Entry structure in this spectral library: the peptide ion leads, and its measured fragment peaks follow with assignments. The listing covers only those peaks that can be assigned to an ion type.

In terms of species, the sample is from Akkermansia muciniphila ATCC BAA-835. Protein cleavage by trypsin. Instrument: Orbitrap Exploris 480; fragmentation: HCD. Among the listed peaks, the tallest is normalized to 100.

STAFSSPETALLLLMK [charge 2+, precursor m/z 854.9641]
102.055/5 [immonium E], 104.053/7 [immonium M],
120.081/41 [immonium F], 129.102/59 [y1-H2O],
147.113/9 [y1], 157.133/8 [int. AL-CO],
161.093/5 [a2], 171.076/28 [b2-H2O],
185.128/10 [int. AL], 189.086/11 [b2],
191.117/12 [int. AF-CO], 219.113/8 [int. AF],
227.104/5 [int. PE], 242.114/67 [b3-H2O],
260.123/25 [b3], 278.153/8 [y2],
288.135/5 [int. AFS-H2O], 306.146/6 [int. AFS],
379.196/11 [a4], 389.184/5 [b4-H2O],
391.241/9 [y3], 407.190/9 [b4],
476.216/5 [b5-H2O], 504.324/18 [y4],
512.267/6 [int. PETAL], 564.835/16 [y10++],
608.352/5 [y11++], 617.405/9 [y5],
625.350/15 [int. PETALL], 730.487/6 [y6],
802.926/7 [y15-NH3++], 845.966/5 [parent-H2O++],
902.570/8 [y8], 1031.609/7 [y9],
1128.669/100 [y10], 1215.702/40 [y11],
1302.732/56 [y12], 1449.793/14 [y13],
1520.840/5 [y14]
Probability: 0.99

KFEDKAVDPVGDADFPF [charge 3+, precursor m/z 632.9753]
120.081/61 [immonium F], 263.139/100 [y2],
276.171/2 [b2], 312.155/4 [int. VDP],
359.120/4 [int. GDAD], 369.177/7 [int. DPVG],
410.207/4 [y3], 467.238/3 [b8++],
515.758/3 [b9++], 520.242/7 [b4],
555.240/15 [int. PVGDAD], 565.297/8 [b10++],
648.334/4 [b5], 651.318/10 [b12++],
686.835/4 [b13++], 702.335/3 [b6-NH3],
719.380/7 [b6], 735.843/4 [b14-NH3++],
744.353/31 [b14++], 817.887/7 [b15++],
915.463/4 [b8-H2O], 916.455/3 [b8-NH3],
933.468/17 [b8], 1129.578/4 [b10],
1487.694/2 [b14]
Probability: 0.99

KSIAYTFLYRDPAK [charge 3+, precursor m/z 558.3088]
101.107/7 [a1], 120.081/22 [immonium F],
129.102/100 [y1-H2O], 130.086/22 [y1-NH3],
136.075/21 [immonium Y], 147.113/36 [y1],
198.124/5 [b2-H2O], 199.108/7 [b2-NH3],
201.124/13 [y2-NH3], 216.135/7 [b2],
218.150/12 [y2], 272.161/9 [int. SIA],
315.203/70 [y3], 525.267/5 [int. YTFL],
555.801/5 [y9++], 563.319/6 [b5],
586.334/7 [y5], 637.332/11 [y10++],
646.353/5 [b6-H2O], 664.362/7 [b6],
670.852/5 [b11-H2O++], 671.352/9 [b11-NH3++],
672.849/17 [y11++], 679.859/32 [b11++],
729.388/11 [y12++], 749.395/19 [y6],
763.899/8 [b13++], 772.910/25 [y13++],
862.480/16 [y7], 1009.547/18 [y8],
1110.594/17 [y9], 1273.646/9 [y10],
1344.693/8 [y11]
Probability: 0.99